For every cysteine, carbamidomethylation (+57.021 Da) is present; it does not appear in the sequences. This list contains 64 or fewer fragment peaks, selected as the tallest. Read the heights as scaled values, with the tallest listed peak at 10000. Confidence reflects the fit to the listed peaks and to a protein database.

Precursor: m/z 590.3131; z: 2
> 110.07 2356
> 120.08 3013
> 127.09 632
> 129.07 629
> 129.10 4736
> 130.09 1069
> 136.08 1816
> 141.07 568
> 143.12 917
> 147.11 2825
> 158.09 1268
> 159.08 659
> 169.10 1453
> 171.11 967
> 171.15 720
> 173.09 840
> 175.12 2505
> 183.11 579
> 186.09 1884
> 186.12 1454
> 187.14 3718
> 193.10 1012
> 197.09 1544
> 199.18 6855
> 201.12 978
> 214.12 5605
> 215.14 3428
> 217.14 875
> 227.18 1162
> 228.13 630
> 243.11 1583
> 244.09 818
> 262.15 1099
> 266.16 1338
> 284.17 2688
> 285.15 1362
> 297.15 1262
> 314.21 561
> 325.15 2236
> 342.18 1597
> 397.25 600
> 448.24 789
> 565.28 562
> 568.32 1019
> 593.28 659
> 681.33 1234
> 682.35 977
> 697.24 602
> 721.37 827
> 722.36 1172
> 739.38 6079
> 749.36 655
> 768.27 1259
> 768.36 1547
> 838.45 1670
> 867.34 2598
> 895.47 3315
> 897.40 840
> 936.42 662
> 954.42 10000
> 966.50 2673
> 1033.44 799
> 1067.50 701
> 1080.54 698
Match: VNAGVGNGNIHK
Confidence: 0.99
Alternative assignments: none close
Monoisotopic mass: 1178.6156 Da
Mass error: -3.4 ppm
Share of listed intensity explained: 44%
Cleavages seen: 10 of 11
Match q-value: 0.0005
Observed mass: 1178.612 Da
Cleavage: one end was not made by the enzyme
Stretches of unproven order: G8-N9
Fragment matches: 739.38 y7+; 214.12 b2+; 129.10 y1-H2O+; 895.47 y9+; 147.11 y1+; 284.17 y2+; 966.50 y10+; 110.07 immonium H; 325.15 b4-NH3+; 838.45 y8+; 342.18 b4+; 243.11 int NAG; 197.09 b2-NH3+; 186.12 a2+; 285.15 b3+; 266.16 y2-H2O+; 722.36 y7-NH3+; 130.09 y1-NH3+; 568.32 y5+; 682.35 y6+; 448.24 y9++; 1080.54 y11+; 228.13 int AGV; 397.25 y3+

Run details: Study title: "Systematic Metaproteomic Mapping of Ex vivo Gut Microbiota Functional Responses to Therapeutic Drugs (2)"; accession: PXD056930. Recorded for this sample: organism: human gut metagenome; material: feces (ex vivo cultured gut microbiota). The peptides come from proteins digested with trypsin. Mass spectrometer Orbitrap Exploris 480, fragmentation HCD.